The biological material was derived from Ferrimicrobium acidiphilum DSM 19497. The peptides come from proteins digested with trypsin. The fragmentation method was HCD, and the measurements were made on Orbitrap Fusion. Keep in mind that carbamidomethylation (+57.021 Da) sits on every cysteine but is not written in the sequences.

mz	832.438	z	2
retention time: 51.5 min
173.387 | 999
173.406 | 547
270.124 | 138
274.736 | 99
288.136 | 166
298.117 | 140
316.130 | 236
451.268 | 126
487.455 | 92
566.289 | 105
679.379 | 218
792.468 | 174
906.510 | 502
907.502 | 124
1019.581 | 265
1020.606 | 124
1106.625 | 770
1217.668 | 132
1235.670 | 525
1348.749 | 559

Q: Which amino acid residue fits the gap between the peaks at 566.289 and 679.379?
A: The gap equals 113.090 and corresponds to leucine or isoleucine (L/I), which has a residue mass of 113.084.

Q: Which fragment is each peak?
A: y3 +YLR at 451.268 | y4 +D at 566.289 | y5 +I at 679.379 | y6 +L at 792.468 | y7 +N at 906.510 | y8 +L at 1019.581 | y9 +S at 1106.625 | y10 +E at 1235.670 | y11 +L at 1348.749 | b2 +EW at 316.130 | y10-H2O at 1217.668 | b2-H2O at 298.117 | a2 at 288.136

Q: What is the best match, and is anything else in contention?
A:
1) EWLESLNLIDYLR (0.99)

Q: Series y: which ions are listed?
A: y3, y4, y5, y6, y7, y8, y9, y10 and y11.

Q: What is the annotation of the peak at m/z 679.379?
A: The peak at m/z 679.379 is y5: the last 5 residues (IDYLR), charge 1+.

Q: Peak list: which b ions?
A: b2.